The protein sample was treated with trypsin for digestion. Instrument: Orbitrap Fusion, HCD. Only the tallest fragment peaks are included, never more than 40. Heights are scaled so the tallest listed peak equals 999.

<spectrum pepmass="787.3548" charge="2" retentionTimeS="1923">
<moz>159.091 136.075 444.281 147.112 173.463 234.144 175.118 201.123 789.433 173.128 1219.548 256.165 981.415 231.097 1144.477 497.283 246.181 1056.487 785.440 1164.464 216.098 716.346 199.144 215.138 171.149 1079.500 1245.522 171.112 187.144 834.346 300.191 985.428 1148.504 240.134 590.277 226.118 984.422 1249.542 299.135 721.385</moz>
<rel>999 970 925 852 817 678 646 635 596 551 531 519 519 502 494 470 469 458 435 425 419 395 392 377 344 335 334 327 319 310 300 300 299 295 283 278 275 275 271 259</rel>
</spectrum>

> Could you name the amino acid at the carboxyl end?
K = lysine.

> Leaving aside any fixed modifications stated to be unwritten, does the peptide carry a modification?
The answer is no.

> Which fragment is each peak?
m/z 147.112: y1
m/z 246.181: y2
m/z 590.277: y5
m/z 834.346: y7
m/z 981.415: y8
m/z 1144.477: y9
m/z 1245.522: y10
m/z 201.123: b2
m/z 984.422: b8
m/z 173.128: a2
m/z 136.075: imm(Y)
m/z 985.428: b8 isotope

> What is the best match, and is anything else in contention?
ISQTYFDENDDVK (prob. 0.99)

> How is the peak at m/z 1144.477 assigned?
The ion at m/z 1144.477 is y9, corresponding to the last 9 residues (YFDENDDVK), charge 1+.

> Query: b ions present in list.
b2 and b8.

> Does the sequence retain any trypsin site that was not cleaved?
No site was missed.